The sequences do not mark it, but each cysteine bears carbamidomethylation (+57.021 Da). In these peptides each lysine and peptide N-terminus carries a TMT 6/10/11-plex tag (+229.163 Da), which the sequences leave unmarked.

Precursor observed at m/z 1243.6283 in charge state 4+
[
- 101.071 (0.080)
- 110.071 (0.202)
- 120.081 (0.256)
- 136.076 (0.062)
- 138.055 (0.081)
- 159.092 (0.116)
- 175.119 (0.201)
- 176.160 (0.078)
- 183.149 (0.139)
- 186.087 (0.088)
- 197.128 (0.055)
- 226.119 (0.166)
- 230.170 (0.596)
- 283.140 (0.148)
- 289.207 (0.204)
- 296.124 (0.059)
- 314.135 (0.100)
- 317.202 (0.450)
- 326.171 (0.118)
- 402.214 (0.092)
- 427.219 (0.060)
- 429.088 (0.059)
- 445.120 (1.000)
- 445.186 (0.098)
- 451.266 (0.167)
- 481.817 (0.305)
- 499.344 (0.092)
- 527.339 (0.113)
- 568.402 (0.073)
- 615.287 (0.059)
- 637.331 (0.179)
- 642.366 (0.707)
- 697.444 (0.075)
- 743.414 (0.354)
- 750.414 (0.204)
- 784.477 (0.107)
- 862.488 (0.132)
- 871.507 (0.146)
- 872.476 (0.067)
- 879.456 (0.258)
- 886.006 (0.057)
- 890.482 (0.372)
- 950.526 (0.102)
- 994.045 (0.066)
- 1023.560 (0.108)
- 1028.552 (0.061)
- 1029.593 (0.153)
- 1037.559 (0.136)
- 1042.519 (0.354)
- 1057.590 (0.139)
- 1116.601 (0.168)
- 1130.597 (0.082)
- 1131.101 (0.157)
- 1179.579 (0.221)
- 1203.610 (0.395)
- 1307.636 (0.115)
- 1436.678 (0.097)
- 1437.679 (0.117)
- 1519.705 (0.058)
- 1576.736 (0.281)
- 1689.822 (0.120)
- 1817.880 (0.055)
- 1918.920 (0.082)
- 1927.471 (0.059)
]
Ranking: {"SPIDTFPTDPIKESSWPQGFGQLTQLGM[Oxidation]EQHYELGEYIR picked at isotope +2": "85%", "SPIDTFPTDPIKESSW[Oxidation]PQGFGQLTQLGMEQHYELGEYIR picked at isotope +2": "5%"}
The site of the modification is ambiguous.
Elemental formula: C219[13C]8H340N52[15N]2O69S
Cleavages seen: 20 of 38
From protein: Prostatic acid phosphatase (ACP3, P15309)
Precursor neutral mass: 4970.484 Da (M+2 peak)
Identified fragments, assuming the first:
immonium Q	101.07
immonium H	110.07
immonium F	120.08
immonium Y	136.08
immonium W	159.09
y1+	175.12
int(QG)	186.09
int(PQ)	226.12
cleaved tag	230.17
int(PQG)	283.14
a1+	289.21
int(PTD-H2O)	296.12
int(PTD)	314.14
b1+	317.20
int(PID)	326.17
int(PIDT)	427.22
y3+	451.27
a3+	499.34
b3+	527.34
int(PIK)	568.40
int(PQGFGQ)	615.29
y5+	637.33
b4+	642.37
int(PIKE)	697.44
b5+	743.41
y6+	750.41
int(PIKES)	784.48
a6+	862.49
int(PIKESS)	871.51
b6-H2O+	872.48
y7+	879.46
b12++	886.01
b6+	890.48
b13++	950.53
b14++	994.05
b15-H2O++	1028.55
b15++	1037.56
y8+	1042.52
b16++	1130.60
b16++ 13C	1131.10
y9+	1179.58
b9+	1203.61
y10+	1307.64
y11+	1436.68
y11+ 13C	1437.68
y13-CH4SO+	1576.74
y14-CH4SO+	1689.82
y15-CH4SO+	1817.88
y16-CH4SO+	1918.92

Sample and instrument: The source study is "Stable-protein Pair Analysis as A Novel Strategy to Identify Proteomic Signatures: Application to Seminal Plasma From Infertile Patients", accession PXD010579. Sample origin: Homo sapiens. Experimental condition: material: seminal plasma. The proteins had been digested by trypsin. The fragmentation method was HCD, and the measurements were made on LTQ Orbitrap Velos.